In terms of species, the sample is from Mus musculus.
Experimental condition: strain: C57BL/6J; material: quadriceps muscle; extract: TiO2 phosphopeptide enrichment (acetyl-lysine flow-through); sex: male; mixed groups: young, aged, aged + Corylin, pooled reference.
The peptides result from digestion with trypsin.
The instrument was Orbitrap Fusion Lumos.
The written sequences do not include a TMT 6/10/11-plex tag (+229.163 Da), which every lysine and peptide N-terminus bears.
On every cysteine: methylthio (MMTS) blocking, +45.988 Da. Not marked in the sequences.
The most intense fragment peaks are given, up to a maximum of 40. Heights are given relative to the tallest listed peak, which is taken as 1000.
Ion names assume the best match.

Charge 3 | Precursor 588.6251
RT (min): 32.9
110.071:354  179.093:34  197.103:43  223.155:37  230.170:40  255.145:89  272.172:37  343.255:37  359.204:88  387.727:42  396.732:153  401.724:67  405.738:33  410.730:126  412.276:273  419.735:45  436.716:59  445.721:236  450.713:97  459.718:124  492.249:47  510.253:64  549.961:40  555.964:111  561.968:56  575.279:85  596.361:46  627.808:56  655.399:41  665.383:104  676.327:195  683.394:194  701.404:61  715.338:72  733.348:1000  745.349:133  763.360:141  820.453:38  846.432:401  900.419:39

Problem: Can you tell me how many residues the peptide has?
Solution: 14 residues in total.

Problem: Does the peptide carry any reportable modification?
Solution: Yes, the following: phosphorylation on S2.

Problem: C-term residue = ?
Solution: R, arginine.

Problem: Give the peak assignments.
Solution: 110.071 (H immonium) | 230.170 (intact tag) | 255.145 (y2-NH3) | 272.172 (y2) | 343.255 (b1) | 359.204 (y3) | 410.730 (b6-H3PO4(2+)) | 412.276 (b2-H3PO4) | 450.713 (b6-H2O(2+)) | 459.718 (b6(2+)) | 492.249 (y9(2+)) | 510.253 (b2) | 555.964 (prec-H3PO4(3+)) | 575.279 (y5) | 596.361 (b4-H3PO4) | 627.808 (y12(2+)) | 676.327 (y6) | 683.394 (b5-H3PO4) | 715.338 (y7-H2O) | 733.348 (y7) | 763.360 (b5-H2O) | 820.453 (b6-H3PO4) | 846.432 (y8) | 900.419 (b6-H2O)

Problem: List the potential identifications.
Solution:
1. LS(ph)PSSHIGTSESPR	99%

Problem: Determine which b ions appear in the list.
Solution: b1, b2 and b6.

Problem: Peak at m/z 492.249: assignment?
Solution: What appears at m/z 492.249 is y9(2+), namely the last 9 residues (HIGTSESPR), charge 2+.

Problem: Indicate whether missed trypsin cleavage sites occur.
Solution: The peptide contains none.